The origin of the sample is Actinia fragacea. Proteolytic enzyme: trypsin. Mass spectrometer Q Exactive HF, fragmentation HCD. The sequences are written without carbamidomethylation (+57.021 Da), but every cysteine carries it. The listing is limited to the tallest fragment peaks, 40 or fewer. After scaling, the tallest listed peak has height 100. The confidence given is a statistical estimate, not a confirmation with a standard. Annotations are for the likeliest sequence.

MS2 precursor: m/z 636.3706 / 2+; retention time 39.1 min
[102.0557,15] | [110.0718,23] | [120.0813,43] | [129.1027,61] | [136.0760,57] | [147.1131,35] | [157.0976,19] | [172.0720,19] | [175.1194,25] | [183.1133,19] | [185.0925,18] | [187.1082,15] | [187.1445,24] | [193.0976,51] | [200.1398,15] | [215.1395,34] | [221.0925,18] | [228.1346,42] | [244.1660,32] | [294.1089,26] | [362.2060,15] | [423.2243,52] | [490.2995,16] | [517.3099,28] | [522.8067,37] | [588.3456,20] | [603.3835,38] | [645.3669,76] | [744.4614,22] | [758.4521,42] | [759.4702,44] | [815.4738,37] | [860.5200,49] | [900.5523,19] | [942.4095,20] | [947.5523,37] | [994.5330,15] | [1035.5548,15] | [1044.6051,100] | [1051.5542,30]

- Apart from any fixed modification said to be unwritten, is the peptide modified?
  No, there is none to report.

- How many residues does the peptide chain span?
  Residue count: 12.

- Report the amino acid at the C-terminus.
  R, arginine.

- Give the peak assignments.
  y1 175.1194, a2 200.1398, b2 228.1346, y4 490.2995, y10²⁺ 522.8067, y5 603.3835, y7 759.4702, y8 860.5200, y9 947.5523, y10 1044.6051

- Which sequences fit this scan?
  INPSTGVILTTR (99%)

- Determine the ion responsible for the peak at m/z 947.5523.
  The peak at m/z 947.5523 is the ion y9, which here means the last 9 residues (STGVILTTR), charge 1+.

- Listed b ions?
  b2.

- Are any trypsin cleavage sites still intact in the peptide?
  No site was missed.

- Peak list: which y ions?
  y1, y4, y5, y7, y8, y9 and y10.